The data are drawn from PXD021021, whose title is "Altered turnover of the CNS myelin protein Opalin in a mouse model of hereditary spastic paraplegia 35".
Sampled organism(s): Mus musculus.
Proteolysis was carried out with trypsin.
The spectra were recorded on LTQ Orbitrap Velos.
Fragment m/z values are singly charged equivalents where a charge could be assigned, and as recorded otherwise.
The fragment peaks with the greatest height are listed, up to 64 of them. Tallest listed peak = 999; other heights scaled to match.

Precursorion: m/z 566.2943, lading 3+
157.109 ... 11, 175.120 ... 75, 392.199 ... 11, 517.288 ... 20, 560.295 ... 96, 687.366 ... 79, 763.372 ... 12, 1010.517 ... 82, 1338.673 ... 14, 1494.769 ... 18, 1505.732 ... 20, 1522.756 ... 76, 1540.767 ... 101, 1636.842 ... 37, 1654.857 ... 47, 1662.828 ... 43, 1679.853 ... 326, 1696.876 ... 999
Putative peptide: (tmt)-ERGDINHERGER
Reliability: 90%
Also possible: none close
Modifications: a TMT 6/10/11-plex tag on the N-terminus; Explained intensity: 73%; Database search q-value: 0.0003; Source protein: Sodium/potassium-transporting ATPase subunit beta-1 (Atp1b1, P14094); Measured neutral mass: 1695.861 Da; Order taken from the database: R2-D4, I5-N6, H7-E8, R9-E11
Explained peaks: 157.109 = y1-H2O | 175.120 = y1 | 392.199 = y6(2+) | 517.288 = y4 | 560.295 = parent-H2O(3+) | 687.366 = b4 | 1010.517 = y8 | 1338.673 = y11 | 1494.769 = a11 | 1505.732 = b11-NH3 | 1522.756 = b11 | 1696.876 = parent